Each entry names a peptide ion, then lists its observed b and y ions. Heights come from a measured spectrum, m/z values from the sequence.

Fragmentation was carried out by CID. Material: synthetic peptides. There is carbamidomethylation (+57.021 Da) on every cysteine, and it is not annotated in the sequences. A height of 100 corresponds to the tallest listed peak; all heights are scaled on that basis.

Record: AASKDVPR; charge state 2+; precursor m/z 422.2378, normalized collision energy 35
(351.20,100) = y6++
(486.27,78) = y4
(371.24,57) = y3
(386.72,27) = y7++
(473.24,26) = b5
(701.39,25) = y6
(272.17,20) = y2
(614.36,19) = y5
(175.12,17) = y1
(307.68,16) = y5++
(335.18,16) = b7++
(669.36,13) = b7
(572.30,9) = b6
(358.21,9) = b4
(230.11,5) = b3
(143.08,5) = b2
(243.64,1) = y4++
(237.12,1) = b5++
(772.43,1) = y7

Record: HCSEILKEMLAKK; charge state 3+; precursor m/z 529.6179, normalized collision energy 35
(720.87,100) = b12++
(725.39,87) = y12++
(719.41,81) = y6
(740.34,67) = b6
(627.26,39) = b5
(645.38,30) = y11++
(656.82,28) = b11++
(590.37,28) = y5
(514.17,20) = b4
(499.24,19) = b8++
(424.26,18) = y7++
(298.10,17) = b2
(847.51,14) = y7
(459.33,11) = y4
(621.30,8) = b10++
(868.43,8) = b7
(537.34,7) = y9++
(360.21,6) = y6++
(346.24,5) = y3
(1241.60,5) = b10
(564.76,4) = b9++
(434.72,4) = b7++
(275.21,4) = y2
(601.86,4) = y10++
(1312.64,3) = b11
(1128.52,3) = b9
(960.59,3) = y8
(385.13,3) = b3
(314.13,2) = b5++
(997.48,2) = b8
(370.67,2) = b6++
(1073.68,1) = y9
(230.17,1) = y4++
(1202.72,1) = y10
(193.07,1) = b3++

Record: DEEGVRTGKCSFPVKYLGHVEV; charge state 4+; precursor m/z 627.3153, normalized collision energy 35
(754.73,100) = y20+++
(522.30,74) = y9++
(721.02,52) = b19+++
(1043.59,26) = y9
(797.06,20) = b21+++
(781.87,17) = b14++
(797.74,17) = y21+++
(816.43,13) = y7
(767.89,11) = y13++
(245.08,9) = b2
(566.76,9) = b10++
(845.91,8) = b15++
(683.81,7) = b12++
(944.52,7) = y8
(610.27,6) = b11++
(540.28,6) = y5
(512.26,6) = y13+++
(408.72,5) = y7++
(653.36,5) = y6
(675.34,4) = b18+++
(472.76,4) = y8++
(686.31,4) = b6
(570.82,4) = y10++
(692.71,4) = y18+++
(530.21,4) = b5
(618.63,3) = b16+++
(787.36,3) = b7
(554.96,3) = y14+++
(483.26,3) = y4
(972.47,3) = b9
(656.33,3) = b17+++
(607.65,2) = y16+++
(488.56,2) = b13+++
(374.12,2) = b3
(844.38,2) = b8
(247.13,2) = y2
(521.58,2) = b14+++
(346.20,2) = y3
(732.33,2) = b13++
(573.97,2) = y15+++
(644.36,2) = y11++
(431.14,2) = b4
(1012.50,2) = b18++
(1140.64,2) = y10
(927.45,2) = b16++
(407.18,2) = b11+++
(456.21,1) = b12+++
(831.94,1) = y14++
(910.97,1) = y16++
(860.45,1) = y15++
(564.28,1) = b15+++
(486.74,1) = b9++
(394.18,1) = b7++
(1366.61,1) = b12
(380.89,1) = y10+++
(1132.51,1) = b10
(327.18,1) = y6++
(422.69,1) = b8++
(343.66,1) = b6++
(378.17,1) = b10+++
(1038.56,1) = y18++
(348.53,1) = y9+++
(315.51,1) = y8+++
(242.13,1) = y4++
(1219.54,1) = b11
(1131.59,1) = y20++
(1287.71,1) = y11
(1374.74,1) = y12
(1130.56,1) = b20++
(1719.89,1) = y15

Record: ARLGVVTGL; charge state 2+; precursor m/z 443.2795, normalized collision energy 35
(596.39,100) = b6
(290.17,73) = y3
(697.44,66) = b7
(497.32,37) = b5
(389.24,32) = y4
(189.12,30) = y2
(754.46,29) = b8
(377.73,28) = b8++
(658.41,9) = y7
(132.10,6) = y1
(228.15,5) = b2
(349.22,3) = b7++
(398.25,3) = b4
(341.23,2) = b3
(488.31,1) = y5
(545.33,1) = y6
(249.16,1) = b5++
(814.51,1) = y8

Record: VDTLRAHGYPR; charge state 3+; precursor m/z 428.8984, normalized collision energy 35
(535.80,100) = y9++
(593.31,78) = y10++
(492.26,15) = y4
(397.22,10) = b7++
(215.10,10) = b2
(485.27,9) = y8++
(585.34,4) = b5
(272.17,2) = y2
(315.16,2) = y5++
(507.26,2) = b9++
(316.15,2) = b3
(350.68,1) = y6++
(555.79,1) = b10++
(656.37,1) = b6
(435.24,1) = y3
(175.12,1) = y1
(700.35,1) = y6
(629.32,1) = y5
(293.17,1) = b5++
(793.43,1) = b7
(218.12,1) = y3++
(850.45,1) = b8
(428.73,1) = y7++
(429.23,1) = b4
(246.63,1) = y4++
(425.73,1) = b8++
(136.59,1) = y2++
(1013.52,1) = b9

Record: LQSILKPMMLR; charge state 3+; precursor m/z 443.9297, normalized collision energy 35
(544.82,100) = y9++
(242.15,23) = b2
(501.30,16) = y8++
(608.85,14) = y10++
(550.28,10) = y4
(324.17,9) = y5++
(647.34,7) = y5
(329.18,6) = b3
(388.22,3) = y6++
(419.24,3) = y3
(555.35,2) = b5
(175.12,2) = y1
(342.23,2) = b6++
(288.20,2) = y2
(683.45,1) = b6
(780.50,1) = b7
(275.65,1) = y4++
(578.34,1) = b10++
(444.76,1) = y7++
(775.43,1) = y6
(210.13,1) = y3++
(888.52,1) = y7

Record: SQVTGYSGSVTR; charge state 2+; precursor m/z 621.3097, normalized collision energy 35
(927.45,100) = y9
(826.41,62) = y8
(1026.52,54) = y10
(606.32,44) = y6
(519.29,32) = y5
(216.10,31) = b2
(315.17,25) = b3
(769.38,25) = y7
(416.21,16) = b4
(723.33,16) = b7
(636.30,11) = b6
(513.76,11) = y10++
(276.17,10) = y2
(966.45,9) = b10
(473.24,8) = b5
(462.27,6) = y4
(375.24,5) = y3
(1067.50,4) = b11
(867.38,3) = b9
(780.35,3) = b8
(464.23,1) = y9++
(175.12,1) = y1
(385.20,1) = y7++

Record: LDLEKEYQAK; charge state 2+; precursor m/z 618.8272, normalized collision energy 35
(504.77,100) = y8++
(766.41,44) = y6
(638.31,30) = y5
(562.29,30) = y9++
(895.45,22) = y7
(509.27,21) = y4
(1090.54,10) = b9
(728.38,10) = b6
(1008.54,9) = y8
(471.24,9) = b4
(1019.50,9) = b8
(342.20,6) = b3
(383.71,6) = y6++
(229.12,6) = b2
(510.26,5) = b8++
(218.15,5) = y2
(891.45,4) = b7
(599.34,3) = b5
(346.21,3) = y3
(448.23,1) = y7++
(1123.56,1) = y9
(300.17,1) = b5++
(446.23,1) = b7++
(319.66,1) = y5++

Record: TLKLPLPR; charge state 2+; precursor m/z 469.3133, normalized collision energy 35
(482.31,100) = y4
(456.32,50) = b4
(362.25,49) = y6++
(595.39,49) = y5
(723.49,26) = y6
(343.23,11) = b3
(215.14,5) = b2
(418.79,3) = y7++
(272.17,2) = y2
(666.45,2) = b6
(175.12,1) = y1
(763.51,1) = b7
(385.26,1) = y3
(553.37,1) = b5
(298.20,1) = y5++
(382.26,1) = b7++
(277.19,1) = b5++
(333.73,1) = b6++
(836.57,1) = y7

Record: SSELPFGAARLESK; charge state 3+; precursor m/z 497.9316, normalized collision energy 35
(659.36,100) = y12++
(538.30,85) = y10++
(594.84,39) = y11++
(417.20,9) = b4
(304.11,6) = b3
(702.88,6) = y13++
(703.41,6) = y6
(175.07,6) = b2
(234.14,3) = y2
(629.82,3) = b12++
(416.24,1) = y8++
(147.11,1) = y1
(489.77,1) = y9++
(661.32,1) = b6
(476.27,1) = y4
(352.21,1) = y6++
(363.19,1) = y3
(718.34,1) = b7
(831.47,1) = y8
(514.25,1) = b5
(508.76,1) = b10++
(316.69,1) = y5++
(387.73,1) = y7++
(774.45,1) = y7
(565.30,1) = b11++
(860.41,1) = b9
(1075.59,1) = y10
(978.54,1) = y9
(789.38,1) = b8
(1016.52,1) = b10

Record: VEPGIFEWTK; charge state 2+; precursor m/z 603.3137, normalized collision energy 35
(489.26,100) = y8++
(977.51,28) = y8
(229.12,6) = b2
(710.35,3) = y5
(496.28,2) = b5
(553.78,1) = y9++
(563.28,1) = y4
(880.46,1) = y7
(643.34,1) = b6
(434.24,1) = y3
(772.39,1) = b7
(1059.51,1) = b9
(823.43,1) = y6
(248.16,1) = y2
(958.47,1) = b8
(383.19,1) = b4
(1106.55,1) = y9
(440.73,1) = y7++
(326.17,1) = b3

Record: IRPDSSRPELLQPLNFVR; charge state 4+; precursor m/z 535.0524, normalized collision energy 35
(696.88,100) = b12++
(745.41,99) = b13++
(745.44,99) = y6
(576.31,51) = b10++
(632.85,50) = b11++
(421.26,7) = y3
(519.77,6) = b9++
(437.25,5) = y7++
(175.12,3) = y1
(648.38,3) = y5
(482.27,3) = b4
(274.19,2) = y2
(801.95,2) = b14++
(211.13,2) = y3++
(873.49,1) = y7
(622.01,1) = b16+++
(572.98,1) = b15+++
(268.15,1) = y4++
(858.97,1) = b15++
(494.62,1) = y12+++
(675.37,1) = y17+++
(655.03,1) = b17+++
(406.72,1) = b7++
(535.30,1) = y4
(932.51,1) = b16++
(324.70,1) = y5++
(270.19,1) = b2
(656.34,1) = b6
(569.30,1) = b5
(812.44,1) = b7
(241.64,1) = b4++
(346.85,1) = b9+++
(285.16,1) = b5++
(828.47,1) = y14++
(271.48,1) = b7+++
(328.67,1) = b6++
(741.43,1) = y12++
(550.33,1) = y9++
(663.38,1) = y11++
(1038.53,1) = b9
(1264.70,1) = b11